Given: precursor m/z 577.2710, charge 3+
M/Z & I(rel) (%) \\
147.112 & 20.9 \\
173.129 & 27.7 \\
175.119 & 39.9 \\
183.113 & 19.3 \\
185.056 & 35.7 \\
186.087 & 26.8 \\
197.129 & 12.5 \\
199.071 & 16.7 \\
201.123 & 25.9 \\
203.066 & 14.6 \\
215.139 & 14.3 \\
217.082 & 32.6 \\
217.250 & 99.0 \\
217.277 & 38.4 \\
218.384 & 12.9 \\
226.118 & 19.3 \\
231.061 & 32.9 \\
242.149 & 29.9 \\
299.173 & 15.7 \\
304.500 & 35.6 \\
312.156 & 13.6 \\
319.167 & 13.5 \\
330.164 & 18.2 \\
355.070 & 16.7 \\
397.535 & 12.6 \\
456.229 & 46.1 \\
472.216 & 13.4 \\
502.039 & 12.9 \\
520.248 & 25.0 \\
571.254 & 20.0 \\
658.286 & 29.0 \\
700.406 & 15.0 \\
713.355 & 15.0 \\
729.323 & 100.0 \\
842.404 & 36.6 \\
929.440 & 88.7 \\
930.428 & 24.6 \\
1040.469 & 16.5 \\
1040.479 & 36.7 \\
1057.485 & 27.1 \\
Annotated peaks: 729.323 (y(7)), 929.440 (y(9)), 456.229 (y(4)), 175.119 (y(1)), 1040.479 (y(10)-17), 842.404 (y(8)), 231.061 (b(2)), 217.082 (internal SE), 242.149 (internal IQ), 658.286 (y(6)), 173.129 (internal IS-28), 1057.485 (y(10)), 201.123 (internal IS), 520.248 (y(10)-18^2), 571.254 (y(5)), 183.113 (internal IS-18), 330.164 (internal ISE), 199.071 (internal SE-18), 203.066 (a(2)), 312.156 (internal ISE-18), 319.167 (y(3))
Peptide candidates: {"DDISEIQSLASDHSGR": "99%"}
Share of listed intensity explained: 60%
Bond coverage: 10 of 15
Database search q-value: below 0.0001
Protein match: Tight junction protein 1 (TJP1, Q07157)
Location: 287-302
Protein's organism: Homo sapiens
Measured neutral mass: 1728.791 Da
Order not shown by the fragments: I3-I6, S14-G15

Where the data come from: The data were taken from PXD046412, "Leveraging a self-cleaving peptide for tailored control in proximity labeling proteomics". The sample was taken from Homo sapiens. Experimental condition: material: cells; extract: streptavidin pull-down of biotinylated proteins. Digestion of the proteins employed trypsin. Recorded on Q Exactive HF. Where isotope peaks gave a fragment's charge, it was converted to its singly charged m/z.